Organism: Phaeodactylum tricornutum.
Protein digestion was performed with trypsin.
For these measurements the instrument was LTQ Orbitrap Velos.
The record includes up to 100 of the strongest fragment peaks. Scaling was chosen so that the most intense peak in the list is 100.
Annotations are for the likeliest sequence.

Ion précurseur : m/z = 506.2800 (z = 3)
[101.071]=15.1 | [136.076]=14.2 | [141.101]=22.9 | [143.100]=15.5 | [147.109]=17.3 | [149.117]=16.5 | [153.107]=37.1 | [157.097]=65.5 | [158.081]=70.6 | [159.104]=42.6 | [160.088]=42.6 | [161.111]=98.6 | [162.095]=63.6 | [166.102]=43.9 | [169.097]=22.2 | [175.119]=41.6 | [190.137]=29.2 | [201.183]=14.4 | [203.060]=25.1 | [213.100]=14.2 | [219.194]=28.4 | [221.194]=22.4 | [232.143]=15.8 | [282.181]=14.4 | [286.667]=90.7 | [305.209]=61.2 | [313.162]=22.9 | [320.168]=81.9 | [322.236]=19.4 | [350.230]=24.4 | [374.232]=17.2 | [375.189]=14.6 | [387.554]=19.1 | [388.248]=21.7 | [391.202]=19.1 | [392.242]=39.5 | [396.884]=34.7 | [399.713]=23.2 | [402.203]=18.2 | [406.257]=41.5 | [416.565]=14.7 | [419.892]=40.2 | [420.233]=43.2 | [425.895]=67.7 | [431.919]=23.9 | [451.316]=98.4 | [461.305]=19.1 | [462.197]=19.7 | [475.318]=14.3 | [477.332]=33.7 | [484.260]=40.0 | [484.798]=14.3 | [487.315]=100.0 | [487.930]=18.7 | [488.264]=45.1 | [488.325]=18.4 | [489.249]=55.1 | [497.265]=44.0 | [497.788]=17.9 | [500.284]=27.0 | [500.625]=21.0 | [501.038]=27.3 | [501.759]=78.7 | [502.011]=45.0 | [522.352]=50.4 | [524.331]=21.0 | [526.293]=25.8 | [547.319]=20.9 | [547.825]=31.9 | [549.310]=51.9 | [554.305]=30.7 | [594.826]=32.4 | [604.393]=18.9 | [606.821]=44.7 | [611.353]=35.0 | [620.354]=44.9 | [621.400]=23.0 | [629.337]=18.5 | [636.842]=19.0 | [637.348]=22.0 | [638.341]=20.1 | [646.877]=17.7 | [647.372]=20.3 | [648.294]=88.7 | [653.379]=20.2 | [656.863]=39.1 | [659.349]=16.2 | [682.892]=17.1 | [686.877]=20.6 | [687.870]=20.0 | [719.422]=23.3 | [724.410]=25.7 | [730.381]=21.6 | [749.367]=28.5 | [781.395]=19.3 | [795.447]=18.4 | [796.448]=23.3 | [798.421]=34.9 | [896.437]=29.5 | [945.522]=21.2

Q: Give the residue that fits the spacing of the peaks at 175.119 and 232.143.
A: The residue mass of glycine (G) is 57.021, which matches the gap of 57.024.

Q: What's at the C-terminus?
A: Arginine, symbol R.

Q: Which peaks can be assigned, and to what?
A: y1 at 175.12 | y2 at 232.14 | y5++ at 286.67 | y7 at 798.42 | y7++ at 399.71 | y10++ at 549.31 | b1 at 420.23 | b3 at 620.35 | b4 at 719.42 | b6 at 945.52 | b8++ at 594.83 | y5-H2O at 554.31 | y7-NH3 at 781.40 | y7-NH3++ at 391.20 | a1 at 392.24 | precursor-H2O+++ at 500.28

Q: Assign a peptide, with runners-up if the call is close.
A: [iTRAQ8plex]-DSLVPESRPGR (prob. 90%)